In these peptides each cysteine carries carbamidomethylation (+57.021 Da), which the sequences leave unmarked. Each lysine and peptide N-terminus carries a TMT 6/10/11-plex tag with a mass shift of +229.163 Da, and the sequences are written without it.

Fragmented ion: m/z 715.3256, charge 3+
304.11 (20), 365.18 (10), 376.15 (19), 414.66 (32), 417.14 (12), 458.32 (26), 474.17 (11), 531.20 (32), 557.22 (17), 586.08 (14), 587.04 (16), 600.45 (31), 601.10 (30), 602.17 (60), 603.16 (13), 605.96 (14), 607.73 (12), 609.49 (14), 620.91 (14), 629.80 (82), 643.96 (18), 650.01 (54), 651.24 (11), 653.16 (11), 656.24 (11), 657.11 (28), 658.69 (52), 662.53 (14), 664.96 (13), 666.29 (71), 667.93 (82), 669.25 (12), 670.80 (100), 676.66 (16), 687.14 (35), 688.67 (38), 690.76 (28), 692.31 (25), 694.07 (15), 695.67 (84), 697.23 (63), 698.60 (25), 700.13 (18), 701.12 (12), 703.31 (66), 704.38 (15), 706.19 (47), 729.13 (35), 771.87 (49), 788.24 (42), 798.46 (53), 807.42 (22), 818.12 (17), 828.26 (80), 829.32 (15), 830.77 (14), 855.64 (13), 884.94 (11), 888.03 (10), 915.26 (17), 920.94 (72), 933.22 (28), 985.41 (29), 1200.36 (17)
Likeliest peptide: DLEAAVSS[+79.9663]EDDTANLER (0.60); else DLEAAVS[+79.9663]SEDDTANLER (0.40)
Species: Mus musculus
Fragment matches (first sequence): 304.11 [y2], 417.14 [y3], 531.20 [y4], 602.17 [y5], 703.31 [y6], 818.12 [y7], 933.22 [y8], 658.69 [y11^2+], 587.04 [b3], 729.13 [b5], 828.26 [b6], 915.26 [b7], 771.87 [b12^2+], 807.42 [b13^2+], 920.94 [b15^2+], 985.41 [b16^2+], 557.22 [b9-H3PO4^2+], 798.46 [b13-H2O^2+], 603.16 [y5 iso1], 704.38 [y6 iso1], 829.32 [b6 iso1]

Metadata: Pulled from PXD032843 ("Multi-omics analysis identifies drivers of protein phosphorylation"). Sampled organism(s): Mus musculus. Sample details: strain: Collaborative Cross strains (mixed in multiplex); material: liver; treatment: fasted 6 hours; extract: Fe-NTA phosphopeptide enrichment; multiplexed samples: male and female mice of 58 Collaborative Cross strains plus pooled reference. Proteolysis was carried out with trypsin. Precursor fragmentation: CID. Low-resolution MS/MS; allow 0.5 m/z on fragment masses.